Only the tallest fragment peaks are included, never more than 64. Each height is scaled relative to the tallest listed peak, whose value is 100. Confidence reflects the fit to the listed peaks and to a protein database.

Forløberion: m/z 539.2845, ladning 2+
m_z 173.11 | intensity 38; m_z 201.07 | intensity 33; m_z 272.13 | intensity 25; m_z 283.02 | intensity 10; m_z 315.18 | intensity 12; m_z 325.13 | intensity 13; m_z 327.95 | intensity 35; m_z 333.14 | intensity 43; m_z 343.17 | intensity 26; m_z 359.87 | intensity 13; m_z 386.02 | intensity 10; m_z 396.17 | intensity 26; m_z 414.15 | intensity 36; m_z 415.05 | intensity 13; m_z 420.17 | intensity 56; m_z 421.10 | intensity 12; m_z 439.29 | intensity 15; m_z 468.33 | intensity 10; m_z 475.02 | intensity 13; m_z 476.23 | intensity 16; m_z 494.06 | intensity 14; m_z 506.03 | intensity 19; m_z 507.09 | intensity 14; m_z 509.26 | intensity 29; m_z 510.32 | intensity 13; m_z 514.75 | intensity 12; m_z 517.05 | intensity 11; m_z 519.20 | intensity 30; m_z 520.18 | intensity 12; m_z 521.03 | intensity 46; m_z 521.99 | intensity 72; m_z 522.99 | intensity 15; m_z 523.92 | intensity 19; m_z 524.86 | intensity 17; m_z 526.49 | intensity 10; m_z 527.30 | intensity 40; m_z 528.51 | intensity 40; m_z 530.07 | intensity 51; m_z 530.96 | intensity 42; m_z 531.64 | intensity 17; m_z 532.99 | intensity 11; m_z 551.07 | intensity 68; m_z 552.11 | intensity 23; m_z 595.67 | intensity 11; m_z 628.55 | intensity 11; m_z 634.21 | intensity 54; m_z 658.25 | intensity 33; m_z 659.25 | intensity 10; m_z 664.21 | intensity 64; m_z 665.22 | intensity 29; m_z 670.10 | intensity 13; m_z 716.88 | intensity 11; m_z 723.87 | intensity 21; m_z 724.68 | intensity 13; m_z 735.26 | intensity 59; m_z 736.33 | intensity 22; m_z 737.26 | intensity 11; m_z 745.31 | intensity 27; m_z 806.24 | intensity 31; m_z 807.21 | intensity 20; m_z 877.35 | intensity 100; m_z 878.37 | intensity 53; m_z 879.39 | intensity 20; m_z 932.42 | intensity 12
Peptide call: SLAAALMSDAK
Estimated probability: 99%
Share of listed intensity explained: 60%
Neutral mass: 1076.554 Da
Residues the ladder does not order: S1-L2, D9-K11
Assignments: 333.14 -> y3; 420.17 -> y4; 551.07 -> y5; 664.21 -> y6; 735.26 -> y7; 806.24 -> y8; 877.35 -> y9; 439.29 -> y9^2+; 201.07 -> b2; 272.13 -> b3; 343.17 -> b4; 414.15 -> b5; 527.30 -> b6; 658.25 -> b7; 745.31 -> b8; 325.13 -> b4-H2O; 396.17 -> b5-H2O; 509.26 -> b6-H2O; 173.11 -> a2; 315.18 -> a4 or y3-H2O; 530.07 -> prec-H2O^2+; 415.05 -> b5 M+1; 421.10 -> y4 M+1; 510.32 -> b6-H2O M+1; 552.11 -> y5 M+1; 659.25 -> b7 M+1; 665.22 -> y6 M+1; 736.33 -> y7 M+1; 807.21 -> y8 M+1; 878.37 -> y9 M+1

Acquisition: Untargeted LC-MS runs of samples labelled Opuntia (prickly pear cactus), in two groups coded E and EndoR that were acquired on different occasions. Proteolysis was carried out with trypsin. The fragmentation method was CID. Fragment masses are of low resolution, good to about 0.5 m/z.